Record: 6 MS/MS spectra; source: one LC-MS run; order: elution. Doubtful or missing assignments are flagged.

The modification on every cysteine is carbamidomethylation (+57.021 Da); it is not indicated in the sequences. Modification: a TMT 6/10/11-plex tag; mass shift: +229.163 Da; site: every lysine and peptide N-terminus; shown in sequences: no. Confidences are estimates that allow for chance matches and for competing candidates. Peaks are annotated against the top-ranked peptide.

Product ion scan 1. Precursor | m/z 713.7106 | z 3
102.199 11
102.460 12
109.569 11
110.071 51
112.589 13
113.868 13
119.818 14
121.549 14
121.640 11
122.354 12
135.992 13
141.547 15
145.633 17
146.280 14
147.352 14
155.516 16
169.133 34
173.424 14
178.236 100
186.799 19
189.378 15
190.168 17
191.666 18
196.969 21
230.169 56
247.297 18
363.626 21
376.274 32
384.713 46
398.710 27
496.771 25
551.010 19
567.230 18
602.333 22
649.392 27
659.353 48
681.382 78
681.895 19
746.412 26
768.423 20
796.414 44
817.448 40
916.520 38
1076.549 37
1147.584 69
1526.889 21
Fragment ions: imm. H (110.071); whole tag (230.169); b6++ (398.710); b8++ (496.771); b4 (602.333); b5 (659.353); y7 (746.412); a6 (768.423); b6 (796.414); y8 (817.448); y9 (916.520); y10 (1076.549); y11 (1147.584)
ID: SIGN[Deamidated]GHPVACVATTQAVAR
Probability: 85%
PTMs: deamidation on N4; Monoisotopic mass: 2138.1105 Da; Precursor error: -0.3 ppm; Bond coverage: 8 of 18; Protein match: 5-phosphohydroxy-L-lysine phospho-lyase (PHYKPL, A0ABI7ZHG5); Measured neutral mass: 2138.110 Da

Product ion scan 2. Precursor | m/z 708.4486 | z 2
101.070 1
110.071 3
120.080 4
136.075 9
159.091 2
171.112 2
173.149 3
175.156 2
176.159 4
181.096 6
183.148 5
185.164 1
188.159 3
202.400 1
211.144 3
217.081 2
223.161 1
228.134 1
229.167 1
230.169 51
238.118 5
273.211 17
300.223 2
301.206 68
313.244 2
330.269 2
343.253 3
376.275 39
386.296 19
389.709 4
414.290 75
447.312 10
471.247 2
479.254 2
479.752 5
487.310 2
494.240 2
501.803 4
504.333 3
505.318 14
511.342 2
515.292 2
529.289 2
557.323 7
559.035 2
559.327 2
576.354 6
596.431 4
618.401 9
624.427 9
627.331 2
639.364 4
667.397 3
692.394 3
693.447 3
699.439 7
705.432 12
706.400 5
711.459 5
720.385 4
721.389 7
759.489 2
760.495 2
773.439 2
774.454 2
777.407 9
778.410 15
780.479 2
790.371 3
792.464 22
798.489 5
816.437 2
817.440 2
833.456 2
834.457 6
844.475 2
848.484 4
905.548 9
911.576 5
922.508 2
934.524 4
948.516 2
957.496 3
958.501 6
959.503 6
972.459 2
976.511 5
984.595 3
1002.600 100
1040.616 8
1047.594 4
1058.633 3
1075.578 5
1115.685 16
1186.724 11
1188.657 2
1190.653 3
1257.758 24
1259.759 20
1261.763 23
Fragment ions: internal LP-CO (183.148); internal LP (211.144); whole tag (230.169); a1 (273.211); b1 (301.206); y1 (376.275); a2 (386.296); b2 (414.290); y2-H2O (487.310); y7++ (501.803); y2 (505.318); b3 (511.342); a4 (596.431); y3 (618.401); b4 (624.427); internal PLSSLE (627.331); b5-H2O (693.447); precursor-H2O++ (699.439); y4 (705.432); b5 (711.459); y5-H2O (774.454); b6-H2O (780.479); y5 (792.464); b6 (798.489); y6 (905.548); b7 (911.576); y7-H2O (984.595); y7 (1002.600); b8 (1040.616); y8 (1115.685)
ID: ALPLSSLEK
Probability: 99%
PTMs: only the fixed ones; Monoisotopic mass: 1414.8801 Da; Precursor error: +1.8 ppm; Bond coverage: 8 of 8; Protein match: Long-chain-fatty-acid--CoA ligase ACSBG1 (ACSBG1, A0ABI7Z3X1); Measured neutral mass: 1414.883 Da; Termini: one end was not made by the enzyme

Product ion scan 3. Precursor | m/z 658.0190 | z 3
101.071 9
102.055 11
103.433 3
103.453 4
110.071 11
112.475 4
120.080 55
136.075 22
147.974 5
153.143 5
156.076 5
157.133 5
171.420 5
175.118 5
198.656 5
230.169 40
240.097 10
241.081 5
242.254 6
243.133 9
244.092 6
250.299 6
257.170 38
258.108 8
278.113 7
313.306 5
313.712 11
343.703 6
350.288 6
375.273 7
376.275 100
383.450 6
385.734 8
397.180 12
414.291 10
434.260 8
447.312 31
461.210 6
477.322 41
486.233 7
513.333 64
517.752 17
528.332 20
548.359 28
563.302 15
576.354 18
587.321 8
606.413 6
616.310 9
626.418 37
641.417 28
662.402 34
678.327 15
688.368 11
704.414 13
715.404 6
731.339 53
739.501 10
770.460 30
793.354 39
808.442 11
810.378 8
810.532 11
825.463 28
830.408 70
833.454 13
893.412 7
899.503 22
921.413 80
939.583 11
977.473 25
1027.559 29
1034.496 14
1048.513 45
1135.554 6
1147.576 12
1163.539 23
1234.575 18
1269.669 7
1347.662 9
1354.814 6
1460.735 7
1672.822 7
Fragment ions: imm. F (120.080); imm. Y (136.075); whole tag (230.169); y1 (376.275); y2 (477.322); y3 (548.359); b4 (616.310); y4 (662.402); b5 (731.339); y5-NH3 (808.442); y5 (825.463); b6 (830.408); b7 (977.473); b8 (1048.513); b9 (1147.576)
ID: VDGN[Deamidated]DVFAVYNATK
Probability: 95%
PTMs: deamidation on N4; Monoisotopic mass: 1971.0355 Da; Precursor error: -0.2 ppm; Bond coverage: 10 of 13; Protein match: 2-oxoisovalerate dehydrogenase subunit alpha (TMEM91, A0ABI7XAC1); Measured neutral mass: 1971.035 Da

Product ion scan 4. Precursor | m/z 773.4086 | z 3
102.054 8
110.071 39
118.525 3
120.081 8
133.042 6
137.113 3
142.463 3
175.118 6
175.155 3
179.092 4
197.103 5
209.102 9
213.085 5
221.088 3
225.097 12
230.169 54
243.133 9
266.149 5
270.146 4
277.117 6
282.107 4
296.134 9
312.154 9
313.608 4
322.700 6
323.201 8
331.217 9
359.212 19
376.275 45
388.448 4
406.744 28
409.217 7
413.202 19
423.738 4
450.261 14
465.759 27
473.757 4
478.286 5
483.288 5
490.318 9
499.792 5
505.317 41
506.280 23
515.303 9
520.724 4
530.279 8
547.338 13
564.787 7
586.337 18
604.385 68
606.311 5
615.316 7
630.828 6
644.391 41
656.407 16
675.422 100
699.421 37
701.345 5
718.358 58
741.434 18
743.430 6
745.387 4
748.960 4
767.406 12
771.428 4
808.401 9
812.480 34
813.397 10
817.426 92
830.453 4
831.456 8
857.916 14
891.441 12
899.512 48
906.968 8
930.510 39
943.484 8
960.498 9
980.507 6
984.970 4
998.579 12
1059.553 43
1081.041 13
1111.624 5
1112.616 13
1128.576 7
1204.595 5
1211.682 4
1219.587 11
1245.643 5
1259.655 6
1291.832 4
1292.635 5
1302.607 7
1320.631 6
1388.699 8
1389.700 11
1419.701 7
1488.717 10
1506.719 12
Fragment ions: imm. E (102.054); imm. H (110.071); imm. F (120.081); imm. C(cam) (133.042); internal SH-CO (197.103); internal HA (209.102); internal PD (213.085); internal SH (225.097); whole tag (230.169); internal LE (243.133); internal SHA (296.134); internal PDV (312.154); a1 (331.217); b1 (359.212); y1 (376.275); y5++ (406.744); y6++ (450.261); a2 (478.286); y7++ (499.792); y2 (505.317); b2 (506.280); y3 (604.385); y4 (675.422); b4 (718.358); precursor-H2O+++ (767.406); y5 (812.480); b12-H2O++ (813.397); b5 (817.426); b13++ (857.916); y6 (899.512); y14++ (906.968); b6 (930.510); y15++ (980.507); y7 (998.579); b7 (1059.553); b8 (1219.587); y9 (1259.655); a9 (1292.635); b9 (1320.631); y10 (1388.699); y10 M+1 (1389.700); b10 (1419.701); b11-H2O (1488.717); b11 (1506.719)
ID: EFPDVLECTVSHAVEK
Probability: 99%
PTMs: only the fixed ones; Monoisotopic mass: 2317.2030 Da; Precursor error: +0.4 ppm; Bond coverage: 14 of 15; Protein match: GCS light chain (DNTTIP2, A0ABI7XXN5); Measured neutral mass: 2317.204 Da; Termini: one end was not made by the enzyme

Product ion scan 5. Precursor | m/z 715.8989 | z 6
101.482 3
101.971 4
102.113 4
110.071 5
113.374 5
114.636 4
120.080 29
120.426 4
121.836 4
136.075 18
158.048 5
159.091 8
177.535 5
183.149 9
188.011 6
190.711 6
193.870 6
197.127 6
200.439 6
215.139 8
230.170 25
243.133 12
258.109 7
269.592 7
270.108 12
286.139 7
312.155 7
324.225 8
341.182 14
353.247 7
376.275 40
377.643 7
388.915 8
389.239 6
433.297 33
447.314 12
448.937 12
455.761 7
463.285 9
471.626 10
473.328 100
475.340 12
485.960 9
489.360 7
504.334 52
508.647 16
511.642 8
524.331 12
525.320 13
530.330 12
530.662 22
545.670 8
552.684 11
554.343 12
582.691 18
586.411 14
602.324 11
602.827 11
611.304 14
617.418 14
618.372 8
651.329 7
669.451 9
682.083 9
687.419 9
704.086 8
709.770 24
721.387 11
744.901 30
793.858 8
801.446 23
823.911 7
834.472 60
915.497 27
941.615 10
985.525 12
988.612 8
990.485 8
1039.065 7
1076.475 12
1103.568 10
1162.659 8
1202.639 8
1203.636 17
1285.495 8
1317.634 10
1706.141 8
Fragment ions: imm. H (110.071); imm. F (120.080); imm. Y (136.075); whole tag (230.170); internal DAA (258.109); internal LPL (324.225); y1 (376.275); y2 (433.297); y3 (504.334); y4 (617.418); b12++ (744.901); b13++ (801.446); b15++ (915.497)
ID: QAPQTIHLPSGEILDVFDAAEQYQQAGLPLIVLAGK as its M+1 isotope
Probability: 60%
Measured neutral mass: 4289.350 Da (M+1 peak)

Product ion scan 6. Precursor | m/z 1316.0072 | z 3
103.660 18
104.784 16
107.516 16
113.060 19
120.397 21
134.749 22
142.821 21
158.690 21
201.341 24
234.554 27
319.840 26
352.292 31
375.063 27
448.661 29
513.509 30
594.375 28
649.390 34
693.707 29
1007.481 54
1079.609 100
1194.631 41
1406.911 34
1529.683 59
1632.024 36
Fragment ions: y3 (649.390); b6 (1007.481); y7 (1079.609); y8 (1194.631); b10 (1529.683)
ID: QCDQFVTEYEPVLIEVLVEVMDPSFVCLK as its M+1 isotope
Probability: 60%
Measured neutral mass: 3945.000 Da (M+1 peak)

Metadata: The sample was obtained from Felis catus. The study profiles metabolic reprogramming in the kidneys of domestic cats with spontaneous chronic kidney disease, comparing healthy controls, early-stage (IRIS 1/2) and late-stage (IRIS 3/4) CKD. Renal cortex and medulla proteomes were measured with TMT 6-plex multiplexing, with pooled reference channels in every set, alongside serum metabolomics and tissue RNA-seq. The sample: material: kidney cortex. Enzyme: trypsin. The instrument in this experiment was Orbitrap Fusion Lumos.